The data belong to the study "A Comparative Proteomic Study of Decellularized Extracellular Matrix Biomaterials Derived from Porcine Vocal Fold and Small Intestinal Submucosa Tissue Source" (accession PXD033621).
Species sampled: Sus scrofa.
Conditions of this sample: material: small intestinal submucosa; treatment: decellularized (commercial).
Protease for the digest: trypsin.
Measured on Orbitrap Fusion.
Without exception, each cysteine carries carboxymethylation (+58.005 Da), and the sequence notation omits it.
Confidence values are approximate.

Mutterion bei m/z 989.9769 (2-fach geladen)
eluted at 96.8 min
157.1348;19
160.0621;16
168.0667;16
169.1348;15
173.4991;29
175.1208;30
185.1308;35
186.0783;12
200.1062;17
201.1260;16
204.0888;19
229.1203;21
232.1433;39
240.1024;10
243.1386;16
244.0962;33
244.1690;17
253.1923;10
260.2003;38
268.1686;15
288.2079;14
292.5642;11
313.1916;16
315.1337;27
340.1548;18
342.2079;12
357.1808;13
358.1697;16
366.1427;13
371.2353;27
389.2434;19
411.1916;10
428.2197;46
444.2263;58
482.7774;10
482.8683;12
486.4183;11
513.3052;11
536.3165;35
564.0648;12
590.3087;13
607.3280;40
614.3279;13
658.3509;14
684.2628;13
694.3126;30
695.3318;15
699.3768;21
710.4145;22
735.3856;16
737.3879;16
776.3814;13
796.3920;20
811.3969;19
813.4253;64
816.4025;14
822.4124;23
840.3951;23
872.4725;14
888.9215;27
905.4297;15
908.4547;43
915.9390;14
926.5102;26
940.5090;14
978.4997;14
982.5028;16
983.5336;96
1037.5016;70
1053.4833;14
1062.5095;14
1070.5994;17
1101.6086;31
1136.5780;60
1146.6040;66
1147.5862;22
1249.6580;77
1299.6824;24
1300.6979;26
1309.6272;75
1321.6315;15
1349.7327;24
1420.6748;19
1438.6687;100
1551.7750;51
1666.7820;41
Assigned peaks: 260.20 y2+ +IK, 389.24 y3+ +E, 536.32 y4+ +F, 699.38 y5+ +Y, 813.43 y6+ +N, 926.51 y7+ +I, 983.53 y8+ +G, 1146.60 y9+ +Y, 1309.63 y10+ +M[Dioxidation], 1438.67 y11+ +E, 1551.78 y12+ +L, 776.38 y12++, 1666.78 y13+ +D, 185.13 b2+ +IA, 313.19 b3+ +Q, 428.22 b4+ +D, 1053.48 b9+, 371.24 y3-H2O+, 796.39 y6-NH3+, 1420.67 y11-H2O+, 888.92 y14-H2O++, 411.19 b4-NH3+, 157.13 a2+, 315.13 int AQD, 357.18 int QDL
Proposed peptides:
1) IAQDLEM[Dioxidation]YGINYFEIK (probable)
Modified residues: dioxidation on M7; Theoretical neutral mass: 1977.9394 Da; Bond coverage: 13 of 15; Neutral mass: 1977.939 Da